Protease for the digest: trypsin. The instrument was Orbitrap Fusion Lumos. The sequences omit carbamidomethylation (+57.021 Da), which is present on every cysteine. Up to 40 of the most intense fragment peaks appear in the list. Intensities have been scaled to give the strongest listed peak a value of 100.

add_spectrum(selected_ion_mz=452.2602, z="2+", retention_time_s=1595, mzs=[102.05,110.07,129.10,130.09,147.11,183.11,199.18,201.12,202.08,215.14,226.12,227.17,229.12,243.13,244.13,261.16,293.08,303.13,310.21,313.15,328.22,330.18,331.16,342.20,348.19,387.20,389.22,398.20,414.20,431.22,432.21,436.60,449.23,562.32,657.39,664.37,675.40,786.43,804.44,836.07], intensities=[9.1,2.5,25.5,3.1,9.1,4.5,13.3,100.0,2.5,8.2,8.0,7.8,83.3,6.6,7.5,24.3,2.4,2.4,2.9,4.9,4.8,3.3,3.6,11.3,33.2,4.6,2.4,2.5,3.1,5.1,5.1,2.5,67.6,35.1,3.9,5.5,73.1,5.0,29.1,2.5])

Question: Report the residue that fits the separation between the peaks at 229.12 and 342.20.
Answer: The two peaks differ by 113.08; this matches leucine or isoleucine (L/I), residue mass 113.08.

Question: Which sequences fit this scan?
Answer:
1. VELITSNK (0.99)

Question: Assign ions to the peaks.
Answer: imm E at 102.05; y1-H2O at 129.10; y1-NH3 at 130.09; y1 at 147.11; internal LI-CO at 199.18; a2 at 201.12; internal SN at 202.08; internal IT at 215.14; internal LI at 227.17; b2 at 229.12; internal EL at 243.13; y2-NH3 at 244.13; y2 at 261.16; internal TSN at 303.13; internal LIT-H2O at 310.21; internal LIT at 328.22; y3-H2O at 330.18; y3-NH3 at 331.16; b3 at 342.20; y3 at 348.19; y4-H2O at 431.22; y4-NH3 at 432.21; y4 at 449.23; y5 at 562.32; y6-H2O at 657.39; y6 at 675.40; y7-H2O at 786.43; y7 at 804.44

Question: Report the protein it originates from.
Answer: Chain length determinant protein (Fjoh_1029, A5FL56), residues 267 to 274.

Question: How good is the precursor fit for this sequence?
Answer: Calc. m/z 452.2609, error -1.6 ppm.

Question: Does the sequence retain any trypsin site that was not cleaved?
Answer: Missed cleavages: none.